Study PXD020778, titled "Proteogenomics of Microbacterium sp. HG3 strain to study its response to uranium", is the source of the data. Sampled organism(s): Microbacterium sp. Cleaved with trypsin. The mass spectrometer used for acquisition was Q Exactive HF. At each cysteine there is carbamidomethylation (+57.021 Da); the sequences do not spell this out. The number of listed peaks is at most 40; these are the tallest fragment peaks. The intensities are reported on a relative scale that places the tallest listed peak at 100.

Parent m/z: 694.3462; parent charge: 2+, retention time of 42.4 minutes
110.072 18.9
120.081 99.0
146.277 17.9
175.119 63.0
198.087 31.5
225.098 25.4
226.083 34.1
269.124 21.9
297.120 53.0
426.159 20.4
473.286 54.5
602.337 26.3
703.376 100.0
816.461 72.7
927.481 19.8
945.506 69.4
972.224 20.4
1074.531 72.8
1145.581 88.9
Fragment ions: 175.12 y1; 225.10 b2-H2O; 226.08 b2-NH3; 297.12 b3-NH3; 426.16 b4-NH3; 473.29 y4; 602.34 y5; 703.38 y6; 816.46 y7; 927.48 y8-H2O; 945.51 y8; 1074.53 y9; 1145.58 y10
Top hit: QNAEELTENLAR
Confidence in the match: 0.99
PTMs: none
Error: +2.8 ppm
Bonds covered: 8 of 11
Precursor neutral mass: 1386.678 Da
Stretches of unproven order: Q1-N2, N9-A11